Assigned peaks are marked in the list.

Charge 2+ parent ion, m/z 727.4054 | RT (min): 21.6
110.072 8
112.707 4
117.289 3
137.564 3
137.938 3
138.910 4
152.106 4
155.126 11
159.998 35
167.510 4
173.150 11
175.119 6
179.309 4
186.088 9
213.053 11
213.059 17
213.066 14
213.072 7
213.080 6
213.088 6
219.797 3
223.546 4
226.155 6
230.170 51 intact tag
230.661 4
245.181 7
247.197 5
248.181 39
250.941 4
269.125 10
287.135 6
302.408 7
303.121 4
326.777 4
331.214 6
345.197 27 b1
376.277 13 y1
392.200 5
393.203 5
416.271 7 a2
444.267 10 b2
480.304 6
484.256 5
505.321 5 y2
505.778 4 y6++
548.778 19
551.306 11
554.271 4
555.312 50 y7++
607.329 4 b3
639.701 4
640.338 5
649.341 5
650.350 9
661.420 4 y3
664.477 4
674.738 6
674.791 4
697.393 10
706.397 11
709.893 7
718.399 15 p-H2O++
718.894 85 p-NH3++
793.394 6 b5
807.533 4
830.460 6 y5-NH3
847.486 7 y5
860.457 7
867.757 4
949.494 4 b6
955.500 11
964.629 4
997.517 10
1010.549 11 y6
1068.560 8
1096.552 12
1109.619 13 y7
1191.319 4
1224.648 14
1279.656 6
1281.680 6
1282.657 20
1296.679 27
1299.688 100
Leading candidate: (tmt)-DVYGEREK(tmt)
Confidence: 0.99
Next best: none
Elemental formula: C58[13C]8H106N14[15N]2O20
Mass error: -1.1 ppm
Bonds covered: 6 of 7
From protein: Phycobilisome rod-core linker polypeptide (Synpcc7942_2030, Q31LK9)
Residues: 115-122
Taxon: Synechococcus elongatus

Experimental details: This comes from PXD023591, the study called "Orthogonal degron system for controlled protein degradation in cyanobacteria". Sample species: Synechococcus elongatus PCC 7942 = FACHB-805. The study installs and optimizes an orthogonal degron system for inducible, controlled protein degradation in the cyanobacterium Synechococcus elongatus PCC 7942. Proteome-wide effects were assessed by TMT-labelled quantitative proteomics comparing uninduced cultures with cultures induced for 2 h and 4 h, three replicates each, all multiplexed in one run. Sample conditions: strain: PCC 7942; method: TMT labelling, nanoLC-MS/MS Q Exactive HF-X, HCD DDA; mixed conditions: uninduced, 2 h induced, 4 h induced degron system (3 replicates each). Digestion enzyme: trypsin.